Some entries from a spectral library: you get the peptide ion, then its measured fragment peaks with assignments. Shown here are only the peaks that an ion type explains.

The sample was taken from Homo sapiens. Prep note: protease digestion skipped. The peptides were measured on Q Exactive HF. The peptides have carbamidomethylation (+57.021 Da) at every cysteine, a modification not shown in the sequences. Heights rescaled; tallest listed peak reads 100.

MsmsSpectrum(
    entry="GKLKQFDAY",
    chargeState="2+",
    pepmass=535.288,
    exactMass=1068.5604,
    mz_array=[84.045,84.081,86.097,101.072,120.081,136.076,169.097,182.082,186.124,242.187,253.119,263.103,281.198,299.208,409.232,555.361,702.429,771.369,817.456,860.500,884.452,888.493,1069.569],
    intensity_array=[10,22,36,12,30,62,6,100,35,8,29,7,13,10,20,10,8,15,30,21,22,57,61],
    label=["imm(Q-NH3)","imm(K-NH3)","imm(L/I)","imm(Q)","imm(F)","imm(Y)","b2-NH3","y1","b2","internal KL","y2","internal FD","b3-H2O","b3","b7++","b5","b6","y6","b7","a8","y7","b8","precursor"]
)
Estimated probability: 99%